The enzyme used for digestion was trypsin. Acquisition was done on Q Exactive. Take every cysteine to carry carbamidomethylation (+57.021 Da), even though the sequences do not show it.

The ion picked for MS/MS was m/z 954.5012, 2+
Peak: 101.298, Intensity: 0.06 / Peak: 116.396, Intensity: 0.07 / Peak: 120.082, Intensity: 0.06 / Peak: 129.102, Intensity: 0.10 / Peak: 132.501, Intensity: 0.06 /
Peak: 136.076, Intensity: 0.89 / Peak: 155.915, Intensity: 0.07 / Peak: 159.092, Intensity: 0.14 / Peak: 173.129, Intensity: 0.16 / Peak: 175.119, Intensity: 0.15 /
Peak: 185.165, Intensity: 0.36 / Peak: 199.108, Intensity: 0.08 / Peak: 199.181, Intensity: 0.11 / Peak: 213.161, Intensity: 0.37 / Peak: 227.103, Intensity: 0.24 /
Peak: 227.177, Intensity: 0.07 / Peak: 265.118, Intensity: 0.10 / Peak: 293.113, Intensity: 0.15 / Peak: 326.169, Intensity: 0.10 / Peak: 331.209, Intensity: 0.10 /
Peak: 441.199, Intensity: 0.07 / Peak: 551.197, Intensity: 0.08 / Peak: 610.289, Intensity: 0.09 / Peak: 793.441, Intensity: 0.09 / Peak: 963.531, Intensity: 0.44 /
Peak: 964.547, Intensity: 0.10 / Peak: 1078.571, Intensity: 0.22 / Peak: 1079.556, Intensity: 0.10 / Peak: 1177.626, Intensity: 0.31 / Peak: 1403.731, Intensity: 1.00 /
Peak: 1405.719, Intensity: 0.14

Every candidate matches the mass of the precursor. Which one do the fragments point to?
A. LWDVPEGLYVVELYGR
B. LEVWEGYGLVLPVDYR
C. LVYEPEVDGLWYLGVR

Chosen: C (LVYEPEVDGLWYLGVR).

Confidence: confident
Ion assignments: 136.076 = Y immonium; 159.092 = W immonium; 175.119 = y1; 185.165 = a2; 199.108 = int(EP-CO); 213.161 = b2; 227.103 = int(EP); 265.118 = int(YE-CO); 293.113 = int(YE); 326.169 = int(PEV); 331.209 = y3; 441.199 = int(PEVD); 793.441 = y6; 963.531 = y8; 1078.571 = y9; 1177.626 = y10; 1403.731 = y12